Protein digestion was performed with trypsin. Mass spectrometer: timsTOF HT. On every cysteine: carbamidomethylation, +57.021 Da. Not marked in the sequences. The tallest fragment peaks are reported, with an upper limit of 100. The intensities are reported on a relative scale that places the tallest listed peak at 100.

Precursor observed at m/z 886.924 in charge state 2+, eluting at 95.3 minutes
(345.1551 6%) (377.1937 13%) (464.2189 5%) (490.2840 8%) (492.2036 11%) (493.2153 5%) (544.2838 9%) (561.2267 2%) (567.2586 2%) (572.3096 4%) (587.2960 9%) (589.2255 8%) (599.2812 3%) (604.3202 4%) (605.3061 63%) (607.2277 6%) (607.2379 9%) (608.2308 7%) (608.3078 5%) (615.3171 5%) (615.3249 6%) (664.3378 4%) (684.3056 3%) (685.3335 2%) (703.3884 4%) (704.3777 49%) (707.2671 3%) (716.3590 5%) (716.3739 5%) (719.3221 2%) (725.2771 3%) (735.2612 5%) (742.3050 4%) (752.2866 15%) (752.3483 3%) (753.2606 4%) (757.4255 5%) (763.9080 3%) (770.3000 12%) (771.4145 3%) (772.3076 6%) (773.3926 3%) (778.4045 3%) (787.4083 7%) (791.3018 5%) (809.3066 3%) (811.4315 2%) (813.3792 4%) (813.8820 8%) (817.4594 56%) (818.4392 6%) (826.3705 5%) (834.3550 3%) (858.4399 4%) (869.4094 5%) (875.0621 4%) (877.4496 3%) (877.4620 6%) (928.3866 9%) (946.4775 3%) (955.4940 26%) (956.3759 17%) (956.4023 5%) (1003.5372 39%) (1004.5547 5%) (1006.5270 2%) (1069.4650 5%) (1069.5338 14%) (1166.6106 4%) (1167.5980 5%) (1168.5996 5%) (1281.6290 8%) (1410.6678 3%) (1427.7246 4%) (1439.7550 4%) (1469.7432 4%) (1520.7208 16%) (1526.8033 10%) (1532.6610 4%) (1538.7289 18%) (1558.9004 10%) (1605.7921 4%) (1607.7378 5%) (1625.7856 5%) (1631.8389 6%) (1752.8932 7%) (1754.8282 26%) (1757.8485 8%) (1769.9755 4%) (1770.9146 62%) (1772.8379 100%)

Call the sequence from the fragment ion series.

The precursor's neutral mass is 1771.833 Da, given m/z 886.924 and charge 2+.

y ions read from the C-terminal end; the starting point is water plus a proton (19.018):
y? 377.1937: +358.1759 = a gap, not read here
y? 490.2840: +113.0903 = L/I
y? 605.3061: +115.0221 = D
y? 704.3777: +99.0716 = V
y? 817.4594: +113.0817 = L/I
y? 1003.5372: +186.0778 = W
y? 1166.6106: +163.0734 = Y
y? 1281.6290: +115.0184 = D
y? 1410.6678: +129.0388 = E
y? 1538.7289: +128.0611 = Q
Last y -> MH+ (whole peptide): 234.11 = a gap consistent with A + Y, or F + S, or H + P

The b ladder begins at 1.007 (a proton) and is read from the N-terminus:
b? 492.2036: +491.1963 = a gap, not read here
b? 607.2379: +115.0343 = D
b? 770.3000: +163.0621 = Y
b? 956.3759: +186.0759 = W
b? 1069.4650: +113.0891 = L/I

What the steps support is {234.11}QEDYWLVDL{358.1759}; they leave the rest open. Each L may be isoleucine.

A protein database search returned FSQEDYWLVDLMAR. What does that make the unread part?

The gap of 234.11 is FS, calculated 234.100.
The gap of 358.1759 is MAR, calculated 358.179.
Whole peptide: calculated 1771.824 Da, measured 1771.833.

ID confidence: high
Peak identities:
mz,ion
1772.84,prec
605.31,y5
817.46,y7
704.38,y6
1003.54,y8
1538.73,y12
956.38,b7
1520.72,y12-H2O
752.29,b6-H2O
377.19,y3
770.30,b6
492.20,b4
587.30,y5-H2O
607.24,b5
928.39,a7
1281.63,y10
589.23,b5-H2O
813.88,y13^2+ iso1
490.28,y4
345.16,b3-H2O
1625.79,y13
1607.74,y13-H2O
1069.47,b8
813.38,y13^2+
1166.61,y9
742.31,a6
753.26,b6-NH3
1410.67,y11